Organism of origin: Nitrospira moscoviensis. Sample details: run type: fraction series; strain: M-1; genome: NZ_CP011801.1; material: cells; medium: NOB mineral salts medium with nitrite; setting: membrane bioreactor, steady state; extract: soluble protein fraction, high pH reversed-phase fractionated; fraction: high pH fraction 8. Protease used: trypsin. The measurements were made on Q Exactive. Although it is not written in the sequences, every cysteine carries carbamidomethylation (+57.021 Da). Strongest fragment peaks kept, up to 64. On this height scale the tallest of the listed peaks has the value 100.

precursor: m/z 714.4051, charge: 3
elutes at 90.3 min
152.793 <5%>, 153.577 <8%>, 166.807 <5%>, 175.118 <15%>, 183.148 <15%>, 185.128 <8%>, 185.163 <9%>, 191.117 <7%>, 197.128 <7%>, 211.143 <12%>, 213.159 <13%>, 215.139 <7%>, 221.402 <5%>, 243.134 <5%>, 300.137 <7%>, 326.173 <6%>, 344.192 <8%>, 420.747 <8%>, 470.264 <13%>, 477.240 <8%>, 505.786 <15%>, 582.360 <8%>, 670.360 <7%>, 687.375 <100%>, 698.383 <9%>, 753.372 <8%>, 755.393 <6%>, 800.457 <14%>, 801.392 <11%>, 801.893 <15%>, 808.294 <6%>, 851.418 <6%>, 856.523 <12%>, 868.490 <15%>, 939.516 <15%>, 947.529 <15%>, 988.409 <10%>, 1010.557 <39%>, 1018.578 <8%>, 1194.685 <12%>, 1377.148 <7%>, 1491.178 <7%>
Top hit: AVIREEGIAALAFIPLTSGGR (99%)
Mods: none
Molecular formula: C96H161N27O28
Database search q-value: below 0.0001
Source protein: histidine kinase (NITMOv2_3271, A0A0K2GFN3)
Taxon: Nitrospira moscoviensis
Labelled peaks: 175.118 [y1], 477.240 [y5], 687.375 [y7], 344.192 [y7^2+], 800.457 [y8], 947.529 [y9], 1018.578 [y10], 698.383 [b6], 755.393 [b7], 868.490 [b8], 939.516 [b9], 470.264 [b9^2+], 1010.557 [b10], 505.786 [b10^2+], 1194.685 [b12], 670.360 [y7-17], 183.148 [internal-IP-28], 185.128 [internal-IA], 185.163 [internal-VI-28], 197.128 [internal-LT-18], 211.143 [internal-IP], 213.159 [internal-VI], 215.139 [internal-LT]